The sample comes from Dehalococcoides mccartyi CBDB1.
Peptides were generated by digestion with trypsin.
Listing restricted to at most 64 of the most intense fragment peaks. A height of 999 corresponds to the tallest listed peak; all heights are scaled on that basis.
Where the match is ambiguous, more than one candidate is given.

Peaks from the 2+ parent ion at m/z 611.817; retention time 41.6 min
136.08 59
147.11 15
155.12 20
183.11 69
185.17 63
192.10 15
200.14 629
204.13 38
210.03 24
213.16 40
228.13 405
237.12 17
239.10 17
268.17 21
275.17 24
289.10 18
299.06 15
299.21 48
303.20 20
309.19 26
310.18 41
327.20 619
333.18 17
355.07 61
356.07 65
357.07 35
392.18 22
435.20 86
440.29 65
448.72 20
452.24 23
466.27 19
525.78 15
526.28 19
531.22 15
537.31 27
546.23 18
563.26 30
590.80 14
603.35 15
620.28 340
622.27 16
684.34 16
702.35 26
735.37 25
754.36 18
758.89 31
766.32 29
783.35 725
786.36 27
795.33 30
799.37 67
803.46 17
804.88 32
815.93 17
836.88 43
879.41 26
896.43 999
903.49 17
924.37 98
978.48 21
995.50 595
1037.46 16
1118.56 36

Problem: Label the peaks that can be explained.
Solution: 136.08 immonium Y | 147.11 y1 | 185.17 int. LV-CO | 200.14 a2 | 213.16 int. LV | 228.13 b2 | 275.17 y2 | 289.10 int. QC(cam) | 299.21 a3 | 309.19 b3-H2O | 310.18 b3-NH3 | 327.20 b3 | 392.18 y6^2+ | 435.20 y3 | 440.29 b4 | 448.72 y7^2+ | 546.23 y4-NH3 | 563.26 y4 | 603.35 b5 | 620.28 y5 | 766.32 y6-NH3 | 783.35 y6 | 879.41 y7-NH3 | 896.43 y7 | 978.48 y8-NH3 | 995.50 y8

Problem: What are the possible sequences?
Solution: NLVIYGQC(cam)QK (0.99)
Probably mixed in: YTGRDSDELDM(ox)AYVGK [z=3] - 204.13 y2 | 303.20 y3 | 466.27 y4 | 537.31 y5 | 684.34 y6 | 795.33 b7 | 799.37 y7 | 924.37 b8 | 1037.46 b9